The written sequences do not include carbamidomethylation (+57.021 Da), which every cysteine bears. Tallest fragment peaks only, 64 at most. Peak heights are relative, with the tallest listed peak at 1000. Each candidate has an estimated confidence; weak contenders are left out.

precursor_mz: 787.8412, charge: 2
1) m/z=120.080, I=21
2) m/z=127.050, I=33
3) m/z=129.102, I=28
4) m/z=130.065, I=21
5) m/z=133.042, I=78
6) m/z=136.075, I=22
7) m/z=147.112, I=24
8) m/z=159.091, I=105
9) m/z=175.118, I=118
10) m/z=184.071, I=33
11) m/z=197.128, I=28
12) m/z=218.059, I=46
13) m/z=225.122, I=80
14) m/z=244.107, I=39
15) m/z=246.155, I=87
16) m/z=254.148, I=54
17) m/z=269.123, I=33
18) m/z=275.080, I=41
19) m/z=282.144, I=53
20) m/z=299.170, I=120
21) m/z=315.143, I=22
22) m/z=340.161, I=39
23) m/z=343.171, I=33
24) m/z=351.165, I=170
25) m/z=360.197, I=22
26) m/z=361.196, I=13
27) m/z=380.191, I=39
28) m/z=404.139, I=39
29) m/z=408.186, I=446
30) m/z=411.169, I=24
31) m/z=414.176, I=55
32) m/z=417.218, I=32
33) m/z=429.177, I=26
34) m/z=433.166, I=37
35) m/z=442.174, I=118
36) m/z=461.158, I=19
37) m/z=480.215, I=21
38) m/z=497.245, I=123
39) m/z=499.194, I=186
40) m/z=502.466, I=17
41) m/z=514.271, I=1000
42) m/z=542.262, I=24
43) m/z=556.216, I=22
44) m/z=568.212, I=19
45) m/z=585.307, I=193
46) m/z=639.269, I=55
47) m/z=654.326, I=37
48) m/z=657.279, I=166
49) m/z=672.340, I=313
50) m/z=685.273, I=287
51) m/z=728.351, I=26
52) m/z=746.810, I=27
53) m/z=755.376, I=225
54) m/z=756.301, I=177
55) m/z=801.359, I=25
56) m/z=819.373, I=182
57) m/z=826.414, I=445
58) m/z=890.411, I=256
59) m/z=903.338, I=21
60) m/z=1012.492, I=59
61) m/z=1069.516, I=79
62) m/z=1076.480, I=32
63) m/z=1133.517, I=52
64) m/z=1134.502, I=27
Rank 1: (-17.03)-QLGCGWAM(+15.99)SAPGNAR
Confidence in the match: almost certain
PTMs: cyclisation to pyroglutamate on the N-terminus and oxidation on M8; Elemental formula: C65H99N21O21S2; Theoretical neutral mass: 1573.6766 Da; Explained intensity: 77%; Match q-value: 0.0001; From protein: Scavenger receptor cysteine-rich domain-containing protein DMBT1 (DMBT1, Q9UGM3); Taxon: Homo sapiens; Stretches of unproven order: Q1-L2
Explained peaks: Imm-C(cam) (133.042); Imm-W (159.091); y1 (175.118); a2 (197.128); internal GC (218.059); b2 (225.122); internal GW (244.107); y2 (246.155); a3 (254.148); internal PGN (269.123); internal GCG (275.080); b3 (282.144); internal GWA (315.143); internal APGN (340.161); y3-NH3 (343.171); y3 (360.197); internal CGW (404.139); a4 (414.176); y4 (417.218); b4 (442.174); internal GCGW (461.158); y5-NH3 (497.245); b5 (499.194); y5 (514.271); y6 (585.307); y7-H2O (654.326); a6 (657.279); y7 (672.340); b6 (685.273); y8-CH4SO (755.376); y8-H2O (801.359); y8 (819.373); y9-CH4SO (826.414); y9 (890.411); b8 (903.338); y10-CH4SO (1012.492); y11-CH4SO (1069.516); y10 (1076.480); y11 (1133.517)

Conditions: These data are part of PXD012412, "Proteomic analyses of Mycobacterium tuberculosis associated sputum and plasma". Organisms in this study: Mycobacterium tuberculosis and Homo sapiens. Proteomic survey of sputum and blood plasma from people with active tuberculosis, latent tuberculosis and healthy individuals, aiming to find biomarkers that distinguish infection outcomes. Recorded for this sample: extract: FASP tryptic digest. Proteins were subjected to digestion with trypsin. Which instrument and fragmentation? Q Exactive and HCD.